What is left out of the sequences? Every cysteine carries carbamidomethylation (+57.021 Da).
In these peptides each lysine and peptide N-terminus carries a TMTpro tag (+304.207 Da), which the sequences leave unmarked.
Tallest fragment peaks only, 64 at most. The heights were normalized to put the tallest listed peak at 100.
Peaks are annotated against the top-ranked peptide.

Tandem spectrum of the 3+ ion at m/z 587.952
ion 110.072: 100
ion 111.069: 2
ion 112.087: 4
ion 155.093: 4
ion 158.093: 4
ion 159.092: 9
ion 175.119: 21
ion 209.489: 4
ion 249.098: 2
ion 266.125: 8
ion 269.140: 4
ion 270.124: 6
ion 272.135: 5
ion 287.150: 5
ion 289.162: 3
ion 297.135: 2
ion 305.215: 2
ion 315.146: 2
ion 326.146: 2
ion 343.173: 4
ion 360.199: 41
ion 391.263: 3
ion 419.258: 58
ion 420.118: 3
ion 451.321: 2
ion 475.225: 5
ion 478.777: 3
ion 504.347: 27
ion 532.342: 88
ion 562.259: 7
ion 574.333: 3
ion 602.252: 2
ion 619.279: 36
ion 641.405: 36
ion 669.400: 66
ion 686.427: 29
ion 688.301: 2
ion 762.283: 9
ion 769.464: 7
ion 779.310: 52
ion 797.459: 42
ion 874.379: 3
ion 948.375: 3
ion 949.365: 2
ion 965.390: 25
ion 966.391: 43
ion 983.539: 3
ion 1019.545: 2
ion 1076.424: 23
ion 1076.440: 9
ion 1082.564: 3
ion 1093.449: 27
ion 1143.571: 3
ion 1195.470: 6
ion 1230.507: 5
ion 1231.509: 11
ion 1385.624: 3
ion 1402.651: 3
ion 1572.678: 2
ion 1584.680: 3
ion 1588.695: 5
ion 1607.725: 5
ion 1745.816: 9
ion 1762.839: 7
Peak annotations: {"175.119": "y1", "289.162": "y2", "360.199": "y3", "475.225": "y4", "562.259": "y5", "619.279": "y6", "779.310": "y7", "965.390": "y8", "1093.449": "y9", "1230.507": "y10", "419.258": "b1", "532.342": "b2", "669.400": "b3", "797.459": "b4", "983.539": "b5", "1143.571": "b6", "1402.651": "b9", "158.093": "y1-NH3", "272.135": "y2-NH3", "343.173": "y3-NH3", "602.252": "y6-NH3", "762.283": "y7-NH3", "1076.424": "y9-NH3", "1385.624": "b9-NH3", "391.263": "a1", "504.347": "a2", "641.405": "a3", "769.464": "a4", "266.125": "internal-HQ", "287.150": "internal-QW-CO", "315.146": "internal-QW", "420.118": "internal-CGSD", "110.072": "imm. H", "112.087": "imm. R-NH3", "159.092": "imm. W", "305.215": "tag ion"}
Candidate: NIHQWCGSDANR - very high, 99%
Mods: only the fixed ones
Theoretical neutral mass: 1760.8337 Da
Intensity explained: 81%
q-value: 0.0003
Organism: Python bivittatus
Residues whose order the peaks leave open: none

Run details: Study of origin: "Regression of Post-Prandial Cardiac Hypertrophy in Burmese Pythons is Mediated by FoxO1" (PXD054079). This one is from Python bivittatus. Sample conditions: material: heart ventricle tissue; mixed: pooled feeding timepoints (TMT multiplex). The protease here was trypsin. MS used: Q Exactive HF-X. Note that fragments of known charge are reported as if singly charged.